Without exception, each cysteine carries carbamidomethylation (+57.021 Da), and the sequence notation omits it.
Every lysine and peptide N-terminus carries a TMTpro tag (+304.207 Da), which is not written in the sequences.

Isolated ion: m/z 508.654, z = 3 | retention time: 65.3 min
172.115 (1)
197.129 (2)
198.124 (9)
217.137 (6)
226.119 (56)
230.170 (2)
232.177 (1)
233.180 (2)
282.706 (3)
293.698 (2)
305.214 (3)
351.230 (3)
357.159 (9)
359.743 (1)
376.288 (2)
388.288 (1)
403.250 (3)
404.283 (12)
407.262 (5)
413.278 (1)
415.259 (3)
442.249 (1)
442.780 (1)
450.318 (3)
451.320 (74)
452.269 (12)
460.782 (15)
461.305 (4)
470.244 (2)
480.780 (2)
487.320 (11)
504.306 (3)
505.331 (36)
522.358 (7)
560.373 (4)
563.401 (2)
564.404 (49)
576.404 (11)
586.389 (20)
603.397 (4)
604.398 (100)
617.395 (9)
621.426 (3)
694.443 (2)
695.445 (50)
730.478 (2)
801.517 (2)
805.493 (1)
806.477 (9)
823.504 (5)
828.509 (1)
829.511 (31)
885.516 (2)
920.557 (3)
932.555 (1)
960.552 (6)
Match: VTVPQMIK - near certain
PTMs: only the fixed ones
Elemental formula: C57[13C]14H124N12[15N]4O17S
Theoretical neutral mass: 1522.9402 Da
Share of listed intensity explained: 86%
Bond coverage: 7 of 7
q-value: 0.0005
Protein match: Ras-specific guanine nucleotide-releasing factor 1 (Rasgrf1, P27671)
Location: 606-613
Protein's organism: Mus musculus
Neutral mass: 1522.940 Da
Order not shown by the fragments: none
Assignments: b3 604.398, y1 451.320, internal PQ 226.119, y3 695.445, y2 564.404, b2 505.331, b5 829.511, b3-18 586.389, y5^2 460.782, y5-17^2 452.269, b1 404.283, a3 576.404, b2-18 487.320, internal PQ-28 198.124, internal PQM 357.159, y4-17 806.477, b6 960.552, y4 823.504, y5 920.557, intact tag 305.214, y2^2 282.706, a5 801.517, a1 376.288, internal VP 197.129, internal PQMI 470.244, y4-18 805.493, a6 932.555

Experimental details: Source species: Mus musculus. Enzymatic digestion was performed using trypsin. These are HCD spectra.